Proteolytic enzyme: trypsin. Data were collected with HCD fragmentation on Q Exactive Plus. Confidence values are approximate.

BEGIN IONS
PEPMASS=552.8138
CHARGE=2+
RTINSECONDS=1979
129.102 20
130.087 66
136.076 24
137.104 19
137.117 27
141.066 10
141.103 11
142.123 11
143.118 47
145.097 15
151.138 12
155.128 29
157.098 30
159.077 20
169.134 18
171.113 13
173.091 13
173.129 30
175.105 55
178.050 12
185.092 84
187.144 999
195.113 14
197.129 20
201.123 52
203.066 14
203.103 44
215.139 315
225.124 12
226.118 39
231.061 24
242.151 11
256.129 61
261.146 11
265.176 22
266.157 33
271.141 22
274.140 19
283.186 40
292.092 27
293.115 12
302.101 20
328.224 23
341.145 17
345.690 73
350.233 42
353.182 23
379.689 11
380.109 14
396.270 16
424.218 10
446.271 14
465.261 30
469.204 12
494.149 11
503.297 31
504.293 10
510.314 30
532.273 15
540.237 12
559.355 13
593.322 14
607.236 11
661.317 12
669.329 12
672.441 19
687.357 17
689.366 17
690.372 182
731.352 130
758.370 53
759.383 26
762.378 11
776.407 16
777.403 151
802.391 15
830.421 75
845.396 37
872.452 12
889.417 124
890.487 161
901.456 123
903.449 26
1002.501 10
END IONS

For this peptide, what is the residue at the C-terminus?
Lysine (K).

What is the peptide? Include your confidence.
1. TLLSPQDGAAK[Label:2H(4)] [99%]

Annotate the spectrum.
{"y1+": 151.138, "internal-SP-CO": 157.098, "internal-LS-CO": 173.129, "internal-SP": 185.092, "a2+": 187.144, "b2-H2O+": 197.129, "internal-LS": 201.123, "b2+": 215.139, "internal-PQ": 226.118, "b3+": 328.224, "internal-PQD": 341.145, "y7++": 345.690, "y4+": 350.233, "y5+": 465.261, "internal-PQDGA": 469.204, "y6+": 593.322, "y7+": 690.372, "y8+": 777.403, "y9+": 890.487}

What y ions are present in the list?
y1, y4, y5, y6, y7, y8 and y9.